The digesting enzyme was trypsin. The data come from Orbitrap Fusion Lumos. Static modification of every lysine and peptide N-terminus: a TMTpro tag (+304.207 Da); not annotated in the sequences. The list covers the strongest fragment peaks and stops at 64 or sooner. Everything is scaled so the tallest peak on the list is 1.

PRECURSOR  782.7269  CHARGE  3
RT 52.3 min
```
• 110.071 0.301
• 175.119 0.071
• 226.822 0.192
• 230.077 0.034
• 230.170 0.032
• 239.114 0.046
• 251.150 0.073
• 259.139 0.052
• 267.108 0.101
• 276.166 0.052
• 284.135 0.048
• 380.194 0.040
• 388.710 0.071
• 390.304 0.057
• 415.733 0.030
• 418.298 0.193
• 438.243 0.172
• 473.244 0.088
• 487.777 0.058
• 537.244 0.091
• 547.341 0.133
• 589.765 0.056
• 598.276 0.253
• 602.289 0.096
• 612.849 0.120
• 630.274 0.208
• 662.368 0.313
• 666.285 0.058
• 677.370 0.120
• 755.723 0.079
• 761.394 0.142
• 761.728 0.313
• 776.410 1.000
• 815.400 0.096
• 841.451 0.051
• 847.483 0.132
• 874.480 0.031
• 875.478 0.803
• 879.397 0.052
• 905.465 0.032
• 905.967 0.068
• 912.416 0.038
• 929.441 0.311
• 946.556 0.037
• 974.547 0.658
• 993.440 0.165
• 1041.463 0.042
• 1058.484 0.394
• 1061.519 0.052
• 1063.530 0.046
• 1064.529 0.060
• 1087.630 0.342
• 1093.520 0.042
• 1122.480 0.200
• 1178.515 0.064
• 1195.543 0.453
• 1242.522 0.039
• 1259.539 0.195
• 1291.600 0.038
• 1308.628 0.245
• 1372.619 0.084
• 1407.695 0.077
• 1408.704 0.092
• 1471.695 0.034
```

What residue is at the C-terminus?
R = arginine.

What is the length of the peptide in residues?
It contains 17 residues.

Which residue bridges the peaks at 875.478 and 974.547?
The residue mass of valine (V) is 99.068, which matches the gap of 99.069.

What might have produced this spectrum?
{"IEDNVVIHENNVENM[+15.9949]TR": "firm, 99%"}

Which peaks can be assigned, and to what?
  175.119 y1
  276.166 y2
  537.244 y4
  666.285 y5
  879.397 y7
  993.440 y8
  1122.480 y9
  1259.539 y10
  630.274 y10^2+
  1372.619 y11
  1471.695 y12
  418.298 b1
  547.341 b2
  662.368 b3
  776.410 b4
  875.478 b5
  974.547 b6
  1087.630 b7
  612.849 b8^2+
  677.370 b9^2+
  905.465 b13^2+
  259.139 y2-NH3
  473.244 y4-CH4SO
  602.289 y5-CH4SO
  815.400 y7-CH4SO
  929.441 y8-CH4SO
  1058.484 y9-CH4SO
  1195.543 y10-CH4SO
  1242.522 y10-NH3
  598.276 y10-CH4SO^2+
  1308.628 y11-CH4SO
  1407.695 y12-CH4SO
  390.304 a1
  847.483 a5
  946.556 a6
  761.394 parent-CH4SO^3+
  230.077 DN internal
  239.114 HE-CO internal
  251.150 IH internal
  267.108 HE internal
  380.194 IHE internal
  110.071 Imm-H
  761.728 parent-CH4SO^3+ isotope
  905.967 b13^2+ isotope
  1408.704 y12-CH4SO isotope